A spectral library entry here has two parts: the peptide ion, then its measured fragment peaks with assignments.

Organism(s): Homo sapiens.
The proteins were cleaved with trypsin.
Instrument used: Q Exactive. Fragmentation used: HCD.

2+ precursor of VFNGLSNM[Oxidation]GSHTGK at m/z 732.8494
110.071 20 imm. H
120.081 96 imm. F
129.102 38 y1-H2O
130.086 13 y1-NH3
136.076 9
143.118 11
147.113 22 y1
172.072 22 NG internal
204.135 27 y2
219.149 100 a2
247.144 53 b2
262.119 20 FN internal
277.084 11
285.156 22 NGL internal
305.182 26 y3
309.111 11
319.140 16 FNG internal
347.135 8
361.188 10 b3
387.203 12
418.210 20 b4
438.190 10
442.241 14 y4
460.223 12
486.272 8
503.297 11
586.296 19 y6
609.778 17 y12 2+
683.315 8 y13 2+
714.432 8
724.341 10 precursor-NH3 2+
847.373 19 y8
870.406 29 y9-CH4SO
916.391 8 y9-H2O
934.404 59 y9
1040.508 10 y11-CH4SO
1047.490 8 y10
1104.513 21 y11
1154.558 13 y12-CH4SO
1218.554 23 y12
How sure: secure, 99%

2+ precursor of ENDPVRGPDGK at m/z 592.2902
101.071 7
102.055 25 a1
110.071 29
113.071 9
115.087 9
127.050 9
129.066 7
129.102 53 y1-H2O
130.086 21 y1-NH3
136.076 7
141.102 8
145.060 13 DG-CO internal
147.113 29 y1
159.076 8
167.093 13
169.133 7
173.055 11 DG internal
175.119 9
186.124 18 y2-H2O
187.108 7 y2-NH3
199.071 13
204.134 100 y2
226.082 40 b2-H2O
230.078 7 ND internal
244.093 12 b2
324.081 8
341.108 20 b3-H2O
355.070 10
359.120 9 b3
413.232 42 y8 2+
473.235 12 y5
583.283 26 precursor-H2O 2+
622.329 29 PVRGPD internal
629.336 10 y6
697.363 8
825.460 49 y8
940.484 13 y9
962.429 10 b9-H2O
980.441 31 b9
1037.460 8 b10
How sure: secure, 99%

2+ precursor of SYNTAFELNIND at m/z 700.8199
120.081 39 imm. F
129.102 14
134.045 10 y1
136.076 29 imm. Y
143.118 10
183.113 10
189.050 29
197.128 9
198.087 16 NT-H2O internal
200.139 38 LN-CO internal
213.050 10
214.035 30
214.118 10
216.098 28 NT internal
219.113 9 AF internal
223.107 90 a2
228.134 83 LN internal
230.077 11 y2-H2O
231.061 53 y2-NH3
248.087 100 y2
251.102 32 b2
277.117 18 FE internal
287.135 9 NTA internal
339.166 18 ELN-H2O internal
341.218 10 LNI internal
357.177 27 ELN internal
361.170 12 y3
365.145 13 b3
390.203 10 FEL internal
448.181 18 b4-H2O
458.188 11 y4-NH3
466.192 13 b4
475.216 9 y4
501.206 13
504.242 10 FELN internal
519.219 24 b5-H2O
537.232 10 b5
666.285 9 b6-H2O
796.316 10 b7-NH3
813.337 9 b7
How sure: secure, 99%

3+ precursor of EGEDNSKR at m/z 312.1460
102.055 68 a1
110.071 34
112.087 9 imm. R-NH3
113.071 18
116.071 8
124.039 18
129.102 29
130.050 14
141.066 100
156.076 10
159.076 46 a2
167.093 13
169.061 64 b2-H2O
175.119 86 y1
181.061 15
185.056 10
187.071 29 b2
195.627 13 y3 2+
199.071 11
227.066 17
244.136 12 y4-NH3 2+
252.648 30 y4 2+
272.172 15
301.649 11 y5-NH3 2+
303.214 31 y2
303.659 10
310.161 44 y5 2+
356.672 8
357.166 13
365.677 81 y6-H2O 2+
372.234 9 y3-H2O
374.682 10 y6 2+
385.182 13
390.246 65 y3
394.188 17 y7-H2O 2+
403.193 23 y7 2+
487.263 14 y4-NH3
504.289 28 y4
602.291 12 y5-NH3
619.316 34 y5
How sure: secure, 99%

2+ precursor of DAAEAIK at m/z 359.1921
101.071 8
102.055 7 imm. E
110.071 7
115.087 7
129.102 81 y1-H2O
130.086 22 y1-NH3
136.076 5
141.066 17
143.081 5
143.118 63
147.113 45 y1
157.133 6
159.076 100 a2
173.093 7
173.128 55
175.119 11
183.149 5
187.071 34 b2
195.076 6
197.165 8
199.108 10
201.087 22
201.123 6
209.091 5
227.102 5
230.158 6
242.186 58 y2-H2O
246.181 11
260.197 14 y2
270.181 6
272.124 33 AAE internal
331.234 15 y3
357.213 6
385.208 5 AEAI internal
442.267 7 y4-H2O
460.276 16 y4
473.265 5
517.255 17
531.314 41 y5
695.329 10
How sure: secure, 99%